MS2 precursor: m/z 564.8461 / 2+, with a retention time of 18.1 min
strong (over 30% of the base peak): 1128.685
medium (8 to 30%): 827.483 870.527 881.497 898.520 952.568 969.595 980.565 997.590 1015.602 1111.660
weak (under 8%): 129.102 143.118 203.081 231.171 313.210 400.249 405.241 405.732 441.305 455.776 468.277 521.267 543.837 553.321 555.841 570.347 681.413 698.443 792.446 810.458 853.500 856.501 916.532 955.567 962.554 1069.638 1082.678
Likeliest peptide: RRKEKEAVL - 99%
Mods: none
Calculated monoisotopic mass: 1127.6775 Da
Matched intensity: 73%
Cleavages seen: 7 of 8
Measured neutral mass: 1127.678 Da
Residues the ladder does not order: none
Assigned peaks: y2+ = 231.171; b2+ = 313.210; b3+ = 441.305; b4+ = 570.347; b5+ = 698.443; b6+ = 827.483; b7+ = 898.520; b8+ = 997.590; b4-NH3+ = 553.321; b5-NH3+ = 681.413; b6-NH3+ = 810.458; b6-H2O++ = 405.241; b6-NH3++ = 405.732; b7-NH3+ = 881.497; b8-NH3+ = 980.565; a7+ = 870.527; a8+ = 969.595; prec-H2O++ = 555.841; prec+ = 1128.685

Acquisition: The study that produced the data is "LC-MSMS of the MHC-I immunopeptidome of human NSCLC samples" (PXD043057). Sample: Homo sapiens. Sample conditions: material: lung tumor tissue; clinical group: non-small cell lung carcinoma; extract: MHC class I immunoprecipitation (W6/32), eluted peptides. There was no protease digestion in this experiment. MS used: orbitrap.